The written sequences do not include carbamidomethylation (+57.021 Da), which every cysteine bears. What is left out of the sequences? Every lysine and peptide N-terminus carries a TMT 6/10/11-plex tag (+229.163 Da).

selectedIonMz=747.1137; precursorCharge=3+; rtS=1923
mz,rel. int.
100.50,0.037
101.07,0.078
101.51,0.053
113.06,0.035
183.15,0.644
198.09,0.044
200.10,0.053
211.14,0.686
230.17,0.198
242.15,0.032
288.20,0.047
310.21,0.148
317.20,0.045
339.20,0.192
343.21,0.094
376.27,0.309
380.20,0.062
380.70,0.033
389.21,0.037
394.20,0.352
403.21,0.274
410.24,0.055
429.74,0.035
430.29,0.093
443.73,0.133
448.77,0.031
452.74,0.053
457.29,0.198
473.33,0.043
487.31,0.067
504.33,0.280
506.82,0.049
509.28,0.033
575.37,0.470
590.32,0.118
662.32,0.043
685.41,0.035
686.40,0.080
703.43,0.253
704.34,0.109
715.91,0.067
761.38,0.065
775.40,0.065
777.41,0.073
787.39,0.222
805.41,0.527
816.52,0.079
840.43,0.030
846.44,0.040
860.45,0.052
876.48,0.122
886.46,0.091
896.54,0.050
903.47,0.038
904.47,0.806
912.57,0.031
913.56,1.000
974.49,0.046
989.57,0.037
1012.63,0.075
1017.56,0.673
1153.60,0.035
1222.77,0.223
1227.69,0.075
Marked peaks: 376.27 [y_1+ +K], 504.33 [y_2+ +Q], 575.37 [y_3+ +A], 703.43 [y_4+ +Q], 816.52 [y_5+ +L], 913.56 [y_6+ +P], 457.29 [y_6++], 1012.63 [y_7+ +V], 506.82 [y_7++], 1222.77 [y_9+ +PI], 317.20 [b_1+ +S], 430.29 [b_2+ +L], 590.32 [b_3+ +C], 805.41 [b_5+ +NT], 904.47 [b_6+ +V], 1017.56 [b_7+ +I], 1227.69 [b_9+ +PI], 487.31 [y_2-NH3+], 686.40 [y_4-NH3+], 896.54 [y_6-NH3+], 448.77 [y_6-NH3++], 787.39 [b_5-H2O+], 886.46 [b_6-H2O+], 777.41 [a_5+], 876.48 [a_6+], 989.57 [a_7+], 183.15 [internal IP-CO], 200.10 [internal QA], 211.14 [internal IP], 242.15 [internal LQ], 310.21 [internal VIP], 339.20 [internal PLQ], 410.24 [internal PLQA], 101.07 [immonium Q], 230.17 [whole tag]
Best hit: SLCNTVIPIVPLQAQK (prob. 0.99)
PTMs: only the fixed ones | Chemical formula: C95[13C]8H177N23[15N]2O27S | Monoisotopic mass: 2238.3176 Da | Precursor mass error: +0.8 ppm | Intensity explained: 80% | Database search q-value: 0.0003 | Species: Gallus gallus | Order not fixed by the main ion series: N4-T5, P8-I9

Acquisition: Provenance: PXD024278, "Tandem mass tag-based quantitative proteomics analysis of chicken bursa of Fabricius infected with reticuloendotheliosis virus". The sample was obtained from Gallus gallus. Conditions of this sample: strain: specific-pathogen-free chicken; material: bursa of Fabricius; fraction: 8. Protein cleavage by trypsin. Acquisition: HCD on Q Exactive Plus.